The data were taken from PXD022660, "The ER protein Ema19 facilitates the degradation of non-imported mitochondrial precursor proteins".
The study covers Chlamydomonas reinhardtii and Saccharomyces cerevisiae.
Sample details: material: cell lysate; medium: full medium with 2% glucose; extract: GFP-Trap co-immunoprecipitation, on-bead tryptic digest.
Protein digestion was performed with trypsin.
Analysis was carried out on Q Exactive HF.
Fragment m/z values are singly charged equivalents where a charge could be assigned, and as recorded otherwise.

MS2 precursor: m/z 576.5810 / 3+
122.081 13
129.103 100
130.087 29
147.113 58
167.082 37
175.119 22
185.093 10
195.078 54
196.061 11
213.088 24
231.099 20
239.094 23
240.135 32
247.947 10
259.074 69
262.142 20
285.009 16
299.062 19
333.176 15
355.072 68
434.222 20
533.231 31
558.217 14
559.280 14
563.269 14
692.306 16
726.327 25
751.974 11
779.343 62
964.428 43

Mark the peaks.
  147.113 y(1)
  262.142 y(2)
  333.176 y(3)
  434.222 y(4)
  563.269 y(5)
  692.306 y(6)
  779.343 y(7)
  964.428 y(9)
  726.327 y(13)^2
  129.103 y(1)-18
  130.087 y(1)-17
  213.088 b(2)-64
  259.074 b(2)-18
  231.099 internal TE

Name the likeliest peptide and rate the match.
EM[Oxidation]TEEKGQSEETADK (confident)